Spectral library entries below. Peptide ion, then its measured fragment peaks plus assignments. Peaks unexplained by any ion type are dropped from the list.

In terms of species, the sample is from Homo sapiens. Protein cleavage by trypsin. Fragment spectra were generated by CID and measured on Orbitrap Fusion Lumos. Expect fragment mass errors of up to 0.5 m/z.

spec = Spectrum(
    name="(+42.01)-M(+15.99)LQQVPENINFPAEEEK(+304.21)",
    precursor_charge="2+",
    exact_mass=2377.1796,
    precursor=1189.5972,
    ions={431.24: (1, "b3"), 559.27: (10, "b4"), 580.38: (1, "y2"), 658.32: (45, "b5"), 659.28: (4, "b5 M+1"), 709.45: (2, "y3"), 838.35: (2, "y4"), 860.99: (3, "y12++"), 884.43: (1, "b7"), 910.49: (3, "y13++"), 974.53: (6, "y14++"), 988.59: (2, "y6-H2O"), 1006.55: (45, "y6"), 1007.63: (4, "y6 M+1"), 1038.69: (2, "y15++"), 1111.54: (21, "b9"), 1112.59: (3, "b9 M+1"), 1153.62: (14, "y7"), 1154.70: (2, "y7 M+1"), 1267.67: (16, "y8"), 1268.62: (4, "y8 M+1"), 1380.74: (4, "y9"), 1381.56: (2, "y9 M+1"), 1494.80: (3, "y10"), 1702.87: (1, "y12-H2O"), 1703.85: (7, "y12-NH3"), 1720.86: (100, "y12"), 1721.89: (14, "y12 M+1"), 1819.98: (5, "y13")}
)
Assignment confidence: 99%

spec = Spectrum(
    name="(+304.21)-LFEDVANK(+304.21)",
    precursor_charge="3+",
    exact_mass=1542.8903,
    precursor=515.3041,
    ions={283.36: (9, "y2++ or b2++"), 318.90: (14, "y3++"), 368.37: (2, "y4++"), 405.31: (4, "b4++"), 425.86: (2, "y5++"), 451.44: (17, "y1"), 452.45: (4, "y1 M+1"), 455.00: (74, "b5++"), 490.55: (100, "y6++ or b6++"), 509.61: (29, "precursor-H2O+++"), 565.44: (35, "y2 or b2"), 619.47: (12, "y3-NH3"), 620.47: (3, "y3-NH3 M+1"), 636.46: (12, "y3"), 637.47: (4, "y3 M+1"), 809.37: (11, "b4"), 810.38: (3, "b4 M+1"), 908.50: (6, "b5"), 909.46: (4, "b5 M+1")}
)
Assignment confidence: 99%

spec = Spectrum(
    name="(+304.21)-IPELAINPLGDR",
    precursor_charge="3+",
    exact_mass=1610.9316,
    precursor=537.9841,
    ions={279.30: (8, "y5++"), 347.29: (5, "y3"), 379.36: (30, "b4++"), 392.99: (11, "y7++"), 414.87: (72, "b5++"), 418.42: (4, "b1"), 428.41: (10, "y8++"), 471.46: (100, "b6++"), 484.92: (6, "y9++"), 528.59: (36, "b7++"), 532.17: (30, "precursor-H2O+++"), 549.32: (3, "y10++"), 557.39: (54, "y5"), 558.43: (3, "y5 M+1"), 576.84: (2, "b8++"), 626.40: (6, "b3-H2O"), 633.42: (2, "b9++"), 644.44: (11, "b3"), 645.63: (5, "b3 M+1"), 661.93: (3, "b10++"), 671.31: (56, "y6"), 672.31: (9, "y6 M+1"), 757.45: (9, "b4"), 784.43: (19, "y7"), 785.45: (3, "y7 M+1"), 828.48: (28, "b5"), 829.53: (4, "b5 M+1"), 941.56: (4, "b6"), 1055.57: (2, "b7")}
)
Assignment confidence: 99%

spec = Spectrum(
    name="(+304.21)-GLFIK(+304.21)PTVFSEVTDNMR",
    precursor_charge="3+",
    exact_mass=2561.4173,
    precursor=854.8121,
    ions={362.31: (3, "b1"), 420.31: (23, "y3"), 421.36: (6, "y3 M+1"), 475.38: (7, "b2"), 535.29: (3, "y4"), 584.59: (100, "b5++"), 622.44: (12, "b3"), 636.32: (5, "y5"), 683.69: (12, "b7++"), 723.99: (6, "b8-H2O++"), 733.17: (29, "b8++"), 735.40: (23, "y6"), 736.47: (7, "y6 M+1"), 806.82: (22, "b9++"), 849.17: (12, "precursor-H2O+++"), 914.84: (49, "b11++ or y13++"), 951.43: (11, "y8"), 952.54: (3, "y8 M+1"), 964.19: (8, "b12++"), 1014.69: (8, "b13++"), 1044.96: (17, "y15++"), 1072.45: (61, "b14++"), 1098.57: (13, "y9"), 1099.75: (10, "y9 M+1"), 1167.67: (25, "b5"), 1395.68: (34, "y12"), 1396.68: (29, "y12 M+1")}
)
Assignment confidence: 99%